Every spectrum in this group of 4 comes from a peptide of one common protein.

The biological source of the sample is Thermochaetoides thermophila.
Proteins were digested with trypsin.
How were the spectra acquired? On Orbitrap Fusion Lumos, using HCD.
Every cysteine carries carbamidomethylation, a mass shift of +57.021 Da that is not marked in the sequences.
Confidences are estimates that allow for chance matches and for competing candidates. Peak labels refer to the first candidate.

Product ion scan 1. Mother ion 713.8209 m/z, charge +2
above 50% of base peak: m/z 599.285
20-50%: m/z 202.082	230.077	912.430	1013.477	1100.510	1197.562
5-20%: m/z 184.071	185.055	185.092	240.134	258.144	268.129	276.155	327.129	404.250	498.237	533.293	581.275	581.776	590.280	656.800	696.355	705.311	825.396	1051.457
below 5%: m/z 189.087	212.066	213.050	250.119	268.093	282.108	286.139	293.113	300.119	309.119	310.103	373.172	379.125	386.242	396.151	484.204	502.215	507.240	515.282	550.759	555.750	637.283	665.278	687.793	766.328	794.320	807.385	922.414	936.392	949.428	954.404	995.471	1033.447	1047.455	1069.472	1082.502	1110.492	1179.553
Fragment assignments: 276.155 (y_2), 404.250 (y_3), 533.293 (y_4), 696.355 (y_5), 825.396 (y_6), 912.430 (y_7), 1013.477 (y_8), 507.240 (y_8 2+), 1100.510 (y_9), 550.759 (y_9 2+), 1197.562 (y_10), 599.285 (y_10 2+), 656.800 (y_11 2+), 230.077 (b_2), 327.129 (b_3), 258.144 (y_2-H2O), 386.242 (y_3-H2O), 515.282 (y_4-H2O), 807.385 (y_6-H2O), 995.471 (y_8-H2O), 498.237 (y_8-H2O 2+), 1082.502 (y_9-H2O), 1179.553 (y_10-H2O), 590.280 (y_10-H2O 2+), 212.066 (b_2-H2O), 213.050 (b_2-NH3), 309.119 (b_3-H2O), 310.103 (b_3-NH3), 396.151 (b_4-H2O), 202.082 (a_2), 705.311 (precursor-NH3 2+), 185.092 (int. PS), 189.087 (int. ST), 268.129 (int. PST-H2O), 282.108 (int. DPS-H2O), 286.139 (int. PST), 293.113 (int. EY), 300.119 (int. DPS), 373.172 (int. PSTS), 502.215 (int. PSTSE), 665.278 (int. PSTSEY)
Suggested sequence: NDPSTSEYEKEK (99%)

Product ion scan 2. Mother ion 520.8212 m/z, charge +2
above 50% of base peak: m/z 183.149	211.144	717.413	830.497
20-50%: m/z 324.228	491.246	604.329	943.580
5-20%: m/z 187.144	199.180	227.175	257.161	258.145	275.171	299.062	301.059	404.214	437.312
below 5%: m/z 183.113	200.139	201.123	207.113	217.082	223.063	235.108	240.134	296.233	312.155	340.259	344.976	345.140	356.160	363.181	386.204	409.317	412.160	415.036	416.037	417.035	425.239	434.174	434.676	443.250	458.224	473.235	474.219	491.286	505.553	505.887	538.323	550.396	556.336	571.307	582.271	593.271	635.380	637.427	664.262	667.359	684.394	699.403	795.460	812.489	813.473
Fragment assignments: 275.171 (y_2), 404.214 (y_3), 491.246 (y_4), 604.329 (y_5), 717.413 (y_6), 830.497 (y_7), 943.580 (y_8), 211.144 (b_2), 324.228 (b_3), 437.312 (b_4), 550.396 (b_5), 637.427 (b_6), 257.161 (y_2-H2O), 258.145 (y_2-NH3), 386.204 (y_3-H2O), 473.235 (y_4-H2O), 474.219 (y_4-NH3), 699.403 (y_6-H2O), 812.489 (y_7-H2O), 813.473 (y_7-NH3), 183.149 (a_2), 296.233 (a_3), 409.317 (a_4), 183.113 (int. LS-H2O), 199.180 (int. LI-CO), 201.123 (int. LS), 217.082 (int. SE), 227.175 (int. LI), 340.259 (int. LIL), 345.140 (int. SEQ), 443.250 (int. LLSE), 458.224 (int. LSEQ)
Suggested sequence: PLILLSEQK (99%)

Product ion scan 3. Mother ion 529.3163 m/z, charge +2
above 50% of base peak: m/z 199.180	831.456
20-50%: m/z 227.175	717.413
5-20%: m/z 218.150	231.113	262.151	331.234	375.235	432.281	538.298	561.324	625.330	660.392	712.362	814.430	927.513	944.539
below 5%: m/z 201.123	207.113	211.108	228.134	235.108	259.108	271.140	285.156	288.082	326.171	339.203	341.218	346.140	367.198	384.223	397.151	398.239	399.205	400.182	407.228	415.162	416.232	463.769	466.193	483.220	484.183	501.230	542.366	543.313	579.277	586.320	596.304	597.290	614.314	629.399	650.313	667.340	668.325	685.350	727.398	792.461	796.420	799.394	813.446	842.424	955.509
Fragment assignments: 218.150 (y_2), 331.234 (y_3), 432.281 (y_4), 561.324 (y_5), 660.392 (y_6), 717.413 (y_7), 831.456 (y_8), 416.232 (y_8 2+), 944.539 (y_9), 227.175 (b_2), 341.218 (b_3), 398.239 (b_4), 727.398 (b_7), 201.123 (y_2-NH3), 543.313 (y_5-H2O), 813.446 (y_8-H2O), 814.430 (y_8-NH3), 407.228 (y_8-H2O 2+), 927.513 (y_9-NH3), 463.769 (y_9-H2O 2+), 199.180 (a_2), 228.134 (int. LN), 271.140 (int. NGV), 285.156 (int. LNG), 384.223 (int. LNGV), 400.182 (int. NGVE)
Suggested sequence: LLNGVETLAK (99%)

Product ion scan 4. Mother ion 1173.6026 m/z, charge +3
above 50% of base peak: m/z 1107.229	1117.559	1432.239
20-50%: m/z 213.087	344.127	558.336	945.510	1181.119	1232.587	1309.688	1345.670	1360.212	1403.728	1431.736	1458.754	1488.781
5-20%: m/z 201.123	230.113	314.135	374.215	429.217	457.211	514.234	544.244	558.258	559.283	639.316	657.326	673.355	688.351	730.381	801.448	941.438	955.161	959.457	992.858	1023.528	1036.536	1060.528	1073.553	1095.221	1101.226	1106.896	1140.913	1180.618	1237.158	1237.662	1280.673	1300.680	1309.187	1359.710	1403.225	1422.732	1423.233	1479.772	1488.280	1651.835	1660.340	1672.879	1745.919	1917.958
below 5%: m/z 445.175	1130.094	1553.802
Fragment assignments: 374.215 (y_3), 558.336 (y_5), 945.510 (y_9), 1060.528 (y_10), 1117.559 (y_11), 559.283 (y_11 2+), 1232.587 (y_12), 1345.670 (y_13), 1458.754 (y_14), 1672.879 (y_16), 1073.553 (y_20 2+), 1130.094 (y_21 2+), 1180.618 (y_22 2+), 1237.158 (y_23 2+), 1280.673 (y_24 2+), 1309.187 (y_25 2+), 1359.710 (y_26 2+), 1403.225 (y_27 2+), 1431.736 (y_28 2+), 1488.280 (y_29 2+), 1553.802 (y_30 2+), 1106.896 (y_32 3+), 201.123 (b_2), 544.244 (b_5), 657.326 (b_6), 959.457 (b_10), 1300.680 (y_25-NH3 2+), 1422.732 (y_28-H2O 2+), 1423.233 (y_28-NH3 2+), 1479.772 (y_29-NH3 2+), 639.316 (b_6-H2O), 941.438 (b_10-H2O), 213.087 (int. PD), 314.135 (int. TPD), 344.127 (int. PDM), 445.175 (int. TPDM), 457.211 (int. PDML), 514.234 (int. PDMLG), 1181.119 (y_22 2+ isotope), 1237.662 (y_23 2+ isotope), 1309.688 (y_25 2+ isotope), 1360.212 (y_26 2+ isotope), 1403.728 (y_27 2+ isotope), 1432.239 (y_28 2+ isotope), 1488.781 (y_29 2+ isotope)
Suggested sequence: VTPDMLGSTGSITITKEDTIILN(deam)GDGSKDAIAQR (99%)

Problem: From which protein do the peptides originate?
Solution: Mitochondrial heat shock protein 60-like protein (CTHT_0006080, G0RYB3, Chaetomium thermophilum).

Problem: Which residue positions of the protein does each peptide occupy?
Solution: LLNGVETLAK (42-51), PLILLSEQK (244-252), VTPDMLGSTGSITITKEDTIILNGDGSKDAIAQR (338-371), NDPSTSEYEKEK (380-391).

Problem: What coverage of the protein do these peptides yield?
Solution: Coverage = 65/575 residues = 11%.